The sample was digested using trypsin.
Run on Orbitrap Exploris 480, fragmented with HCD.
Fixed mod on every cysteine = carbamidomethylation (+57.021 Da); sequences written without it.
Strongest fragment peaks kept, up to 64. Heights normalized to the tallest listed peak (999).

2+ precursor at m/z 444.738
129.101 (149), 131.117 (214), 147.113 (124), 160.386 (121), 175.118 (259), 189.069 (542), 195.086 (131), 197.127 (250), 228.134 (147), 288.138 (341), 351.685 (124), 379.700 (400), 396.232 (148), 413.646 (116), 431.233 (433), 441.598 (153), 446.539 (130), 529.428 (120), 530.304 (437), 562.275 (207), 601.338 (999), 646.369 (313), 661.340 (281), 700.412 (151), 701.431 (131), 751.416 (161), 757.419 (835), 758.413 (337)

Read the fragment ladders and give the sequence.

The precursor ion (m/z 444.738, charge 2+) has a neutral mass of 887.461 Da.

Reading from the C-terminal end, the y series starts at water plus a proton (19.018):
y1 175.118: +156.100 = R
y? 431.233: +256.115 = possibly Q + Q
y? 530.304: +99.071 = V
y? 601.338: +71.034 = A
y? 700.412: +99.074 = V
y? 757.419: +57.007 = G
What remains between the final y ion and the whole peptide (MH+)? 131.05 = M

The b ions, taken from the N-terminus, build up from a proton (1.007):
b2 189.069: +188.062 = possibly G + M, or S + T
b3 288.138: +99.069 = V

These steps get as far as MGVAV<256.115>R, leaving the gaps open.

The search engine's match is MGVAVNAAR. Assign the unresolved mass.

- NAA: calculated 256.117, observed 256.115
Its calculated mass is 887.465 Da, and the precursor gives 887.461.

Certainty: firm
Labelled peaks: {"175.118": "y1", "431.233": "y4", "530.304": "y5", "601.338": "y6", "700.412": "y7", "757.419": "y8", "189.069": "b2", "288.138": "b3", "228.134": "internal GVA"}